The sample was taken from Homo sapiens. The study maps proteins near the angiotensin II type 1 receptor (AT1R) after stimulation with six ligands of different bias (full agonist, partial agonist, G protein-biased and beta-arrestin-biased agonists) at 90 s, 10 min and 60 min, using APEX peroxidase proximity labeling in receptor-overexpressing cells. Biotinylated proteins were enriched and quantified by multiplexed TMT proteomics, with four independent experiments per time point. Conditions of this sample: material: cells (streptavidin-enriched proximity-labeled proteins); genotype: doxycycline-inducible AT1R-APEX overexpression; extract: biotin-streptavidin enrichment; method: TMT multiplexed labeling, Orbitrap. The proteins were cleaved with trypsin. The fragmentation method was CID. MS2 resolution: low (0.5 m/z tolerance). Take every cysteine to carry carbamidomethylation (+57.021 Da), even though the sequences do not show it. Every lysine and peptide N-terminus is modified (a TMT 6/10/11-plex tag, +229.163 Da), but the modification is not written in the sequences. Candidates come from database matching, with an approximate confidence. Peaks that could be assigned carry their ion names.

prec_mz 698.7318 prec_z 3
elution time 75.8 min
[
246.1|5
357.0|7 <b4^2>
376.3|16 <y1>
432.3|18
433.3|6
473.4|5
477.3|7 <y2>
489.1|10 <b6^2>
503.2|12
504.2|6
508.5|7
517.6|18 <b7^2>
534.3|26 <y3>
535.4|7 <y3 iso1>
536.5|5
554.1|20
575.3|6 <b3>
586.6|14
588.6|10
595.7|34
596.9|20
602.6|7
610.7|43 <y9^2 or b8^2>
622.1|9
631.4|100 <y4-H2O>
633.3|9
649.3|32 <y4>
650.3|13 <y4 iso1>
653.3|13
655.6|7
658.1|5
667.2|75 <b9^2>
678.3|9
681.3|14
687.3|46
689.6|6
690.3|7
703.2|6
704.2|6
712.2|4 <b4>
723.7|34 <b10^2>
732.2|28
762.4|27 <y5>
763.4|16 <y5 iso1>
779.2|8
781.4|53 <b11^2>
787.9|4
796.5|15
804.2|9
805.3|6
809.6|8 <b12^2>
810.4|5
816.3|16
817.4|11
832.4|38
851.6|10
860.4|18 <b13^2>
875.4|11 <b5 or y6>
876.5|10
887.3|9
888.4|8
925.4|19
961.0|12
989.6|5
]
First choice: VFVHYTGWLLDGTK
Certainty: 99%
Mods: only the fixed ones; Precursor error: +1.0 ppm; Protein: Peptidyl-prolyl cis-trans isomerase FKBP4 (FKBP4, Q02790); Residues: 53-66; Precursor neutral mass: 2093.174 Da; Order taken from the database: V1-V3, Y5-T6, W8-L9